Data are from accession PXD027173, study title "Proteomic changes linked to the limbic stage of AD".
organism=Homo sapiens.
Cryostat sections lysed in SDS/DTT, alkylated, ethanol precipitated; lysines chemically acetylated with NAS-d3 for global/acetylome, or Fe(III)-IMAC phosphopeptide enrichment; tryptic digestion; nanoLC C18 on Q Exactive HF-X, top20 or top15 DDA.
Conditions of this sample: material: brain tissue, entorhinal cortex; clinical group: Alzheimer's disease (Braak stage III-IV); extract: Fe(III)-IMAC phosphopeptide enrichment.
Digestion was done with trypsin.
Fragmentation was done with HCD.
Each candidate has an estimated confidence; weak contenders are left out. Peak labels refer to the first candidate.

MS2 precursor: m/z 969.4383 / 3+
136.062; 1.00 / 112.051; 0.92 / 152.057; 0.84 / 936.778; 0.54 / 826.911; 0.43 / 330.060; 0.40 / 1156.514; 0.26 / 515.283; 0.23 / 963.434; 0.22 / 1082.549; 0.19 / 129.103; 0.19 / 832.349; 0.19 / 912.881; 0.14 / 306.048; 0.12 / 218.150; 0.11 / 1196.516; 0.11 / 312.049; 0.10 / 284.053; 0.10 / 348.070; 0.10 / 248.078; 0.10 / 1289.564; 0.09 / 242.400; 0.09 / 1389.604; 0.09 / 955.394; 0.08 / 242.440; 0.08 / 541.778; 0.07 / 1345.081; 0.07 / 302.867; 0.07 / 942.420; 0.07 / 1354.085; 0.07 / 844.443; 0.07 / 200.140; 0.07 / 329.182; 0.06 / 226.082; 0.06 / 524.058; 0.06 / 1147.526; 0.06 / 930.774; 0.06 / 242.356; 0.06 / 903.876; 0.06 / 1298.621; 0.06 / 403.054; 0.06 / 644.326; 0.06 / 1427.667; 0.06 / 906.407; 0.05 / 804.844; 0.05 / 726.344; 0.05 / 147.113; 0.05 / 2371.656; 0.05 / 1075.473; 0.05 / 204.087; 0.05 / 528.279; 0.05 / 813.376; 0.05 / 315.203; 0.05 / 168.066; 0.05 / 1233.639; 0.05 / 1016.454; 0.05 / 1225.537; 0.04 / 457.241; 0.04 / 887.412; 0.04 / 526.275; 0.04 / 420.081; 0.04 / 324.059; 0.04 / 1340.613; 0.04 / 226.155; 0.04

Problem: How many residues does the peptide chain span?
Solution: The peptide is 28 residues long.

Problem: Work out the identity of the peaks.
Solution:
y1 147.113
y2 218.150
y5 515.283
y6 644.326
y11 1082.549
y11++ 541.778
y13 1298.621
y14 1427.667
y16++ 826.911
y23++ 1225.537
y25++ 1289.564
y26++ 1354.085
y27++ 1389.604
b2 200.140
b3 329.182
b5 457.241
b6 528.279
b9 887.412
b10 1016.454
b15++ 804.844
b17++ 912.881
b23++ 1196.516
b26++ 1345.081
y1-H2O 129.103
y27-H3PO4++ 1340.613
b12-H3PO4 1156.514
b17-H2O++ 903.876
b23-H3PO4++ 1147.526
precursor-H3PO4+++ 936.778
precursor-H2O+++ 963.434

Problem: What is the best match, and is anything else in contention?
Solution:
- KAEGAATEEEGT(+79.97)PKESEPQAAAEPAEAK, probability 99%

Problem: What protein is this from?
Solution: Brain acid soluble protein 1 (BASP1, P80723), residues 25 to 52.

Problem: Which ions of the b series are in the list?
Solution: b2, b3, b5, b6, b9, b10, b15, b17, b23 and b26.

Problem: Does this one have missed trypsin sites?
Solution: missed=2; after K1 and K14.